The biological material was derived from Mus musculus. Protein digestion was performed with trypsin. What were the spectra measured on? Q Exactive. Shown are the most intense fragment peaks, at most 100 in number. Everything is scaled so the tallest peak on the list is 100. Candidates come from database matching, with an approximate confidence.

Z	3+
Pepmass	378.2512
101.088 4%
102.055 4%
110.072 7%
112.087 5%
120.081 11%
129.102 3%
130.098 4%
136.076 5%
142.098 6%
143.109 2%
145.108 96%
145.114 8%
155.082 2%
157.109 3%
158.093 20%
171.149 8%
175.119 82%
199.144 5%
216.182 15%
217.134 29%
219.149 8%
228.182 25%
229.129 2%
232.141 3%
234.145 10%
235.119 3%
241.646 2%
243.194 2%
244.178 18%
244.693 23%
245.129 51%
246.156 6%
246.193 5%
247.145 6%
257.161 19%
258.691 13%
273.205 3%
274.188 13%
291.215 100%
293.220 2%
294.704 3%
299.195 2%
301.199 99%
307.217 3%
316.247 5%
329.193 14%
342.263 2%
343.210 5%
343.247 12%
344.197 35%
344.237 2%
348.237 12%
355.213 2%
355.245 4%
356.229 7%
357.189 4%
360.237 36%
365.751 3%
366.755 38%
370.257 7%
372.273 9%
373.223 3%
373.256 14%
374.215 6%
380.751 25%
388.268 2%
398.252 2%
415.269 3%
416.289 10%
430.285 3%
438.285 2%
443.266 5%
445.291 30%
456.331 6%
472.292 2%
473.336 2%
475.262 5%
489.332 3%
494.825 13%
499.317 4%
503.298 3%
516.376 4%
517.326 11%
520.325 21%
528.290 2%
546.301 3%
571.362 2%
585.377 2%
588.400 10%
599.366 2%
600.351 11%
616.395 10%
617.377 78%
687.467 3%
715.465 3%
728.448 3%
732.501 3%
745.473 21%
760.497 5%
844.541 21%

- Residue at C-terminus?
  That is arginine (R).

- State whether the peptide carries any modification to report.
  Yes. Modification list: an iTRAQ 4-plex tag on the N-terminus and an iTRAQ 4-plex tag on K2.

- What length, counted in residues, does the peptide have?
  7 residues.

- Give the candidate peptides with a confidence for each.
  [iTRAQ4plex]-VK[iTRAQ4plex]PFVVR [99%]

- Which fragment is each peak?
  112.087 [imm. R-NH3], 120.081 [imm. F], 145.108 [tag ion], 157.109 [y1-H2O], 158.093 [y1-NH3], 175.119 [y1], 216.182 [a1], 244.178 [b1], 257.161 [y2-NH3], 258.691 [b2++], 274.188 [y2], 307.217 [b3++], 344.197 [internal PFV], 355.245 [y3-H2O], 356.229 [y3-NH3], 373.256 [y3], 380.751 [b4++], 430.285 [b5++], 443.266 [internal PFVV], 445.291 [y6++], 503.298 [y4-NH3], 516.376 [b2], 517.326 [internal K[iTRAQ4plex]PF], 520.325 [y4], 600.351 [y5-NH3], 616.395 [internal K[iTRAQ4plex]PFV], 617.377 [y5], 732.501 [a4], 760.497 [b4]

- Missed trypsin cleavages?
  Missed cleavages: none.

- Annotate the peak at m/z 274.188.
  The signal at m/z 274.188 is annotated y2: the last 2 residues (VR), charge 1+.

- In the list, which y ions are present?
  y1, y2, y3, y4, y5 and y6.

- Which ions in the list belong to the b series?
  b1, b2, b3, b4 and b5.